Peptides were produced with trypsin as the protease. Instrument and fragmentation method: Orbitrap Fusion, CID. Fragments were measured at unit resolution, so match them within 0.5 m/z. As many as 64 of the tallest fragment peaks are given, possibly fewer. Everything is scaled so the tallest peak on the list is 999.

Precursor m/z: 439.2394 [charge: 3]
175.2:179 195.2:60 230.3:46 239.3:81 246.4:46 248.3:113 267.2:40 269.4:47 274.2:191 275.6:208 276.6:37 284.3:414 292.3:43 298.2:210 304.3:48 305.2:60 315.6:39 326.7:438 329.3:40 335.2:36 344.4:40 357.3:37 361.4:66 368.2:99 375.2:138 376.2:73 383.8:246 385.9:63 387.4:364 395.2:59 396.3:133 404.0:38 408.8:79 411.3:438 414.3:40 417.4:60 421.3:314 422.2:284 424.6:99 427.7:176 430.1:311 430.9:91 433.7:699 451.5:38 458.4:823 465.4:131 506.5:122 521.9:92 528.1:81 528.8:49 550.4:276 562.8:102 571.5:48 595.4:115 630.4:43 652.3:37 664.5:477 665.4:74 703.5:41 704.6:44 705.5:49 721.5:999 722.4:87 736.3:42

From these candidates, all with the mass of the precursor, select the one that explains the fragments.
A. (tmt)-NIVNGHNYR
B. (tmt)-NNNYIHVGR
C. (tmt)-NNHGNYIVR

C - (tmt)-NNHGNYIVR.

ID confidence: 0.99
Ion assignments:
y1 +R	175.2
y2 +V	274.2
y3 +I	387.4
y4 +Y	550.4
y4^2	275.6
y5 +N	664.5
y6 +G	721.5
y6^2	361.4
y7^2 +H	430.1
b1 +(tmt)-N	344.4
b2 +N	458.4
b3 +H	595.4
b3^2	298.2
b4^2 +G	326.7
b5^2 +N	383.8
b6^2 +Y	465.4
b7^2 +I	521.9
b8^2 +V	571.5
prec-H2O^3	433.7
y5 13C	665.4
y6 13C	722.4